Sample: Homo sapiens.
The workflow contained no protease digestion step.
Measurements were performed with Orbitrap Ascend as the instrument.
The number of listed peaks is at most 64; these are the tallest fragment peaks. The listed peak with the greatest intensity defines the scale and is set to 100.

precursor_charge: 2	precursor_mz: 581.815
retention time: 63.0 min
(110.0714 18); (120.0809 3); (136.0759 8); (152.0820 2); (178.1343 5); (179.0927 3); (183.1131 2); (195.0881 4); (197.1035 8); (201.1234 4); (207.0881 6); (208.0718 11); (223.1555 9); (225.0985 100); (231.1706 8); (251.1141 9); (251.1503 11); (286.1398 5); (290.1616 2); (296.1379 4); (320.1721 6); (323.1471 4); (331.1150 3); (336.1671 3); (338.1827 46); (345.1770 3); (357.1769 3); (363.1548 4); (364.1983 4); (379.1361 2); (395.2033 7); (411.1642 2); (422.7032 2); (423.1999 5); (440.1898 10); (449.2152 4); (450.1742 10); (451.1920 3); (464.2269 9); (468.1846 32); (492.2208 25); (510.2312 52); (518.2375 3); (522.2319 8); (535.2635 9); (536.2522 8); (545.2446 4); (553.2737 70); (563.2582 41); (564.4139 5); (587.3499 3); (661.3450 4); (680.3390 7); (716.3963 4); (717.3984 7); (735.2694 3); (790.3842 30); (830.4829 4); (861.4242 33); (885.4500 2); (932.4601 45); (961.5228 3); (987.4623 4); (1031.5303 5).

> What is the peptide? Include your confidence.
1. NHAPLQEAAVI: 0.99

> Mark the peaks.
b9 932.46, b8 861.42, b7 790.38, imm H 110.07, y2 231.17, b10 1031.53, b3 323.15, b6 661.35, b8-NH3^2 422.70

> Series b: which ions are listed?
b3, b6, b7, b8, b9 and b10.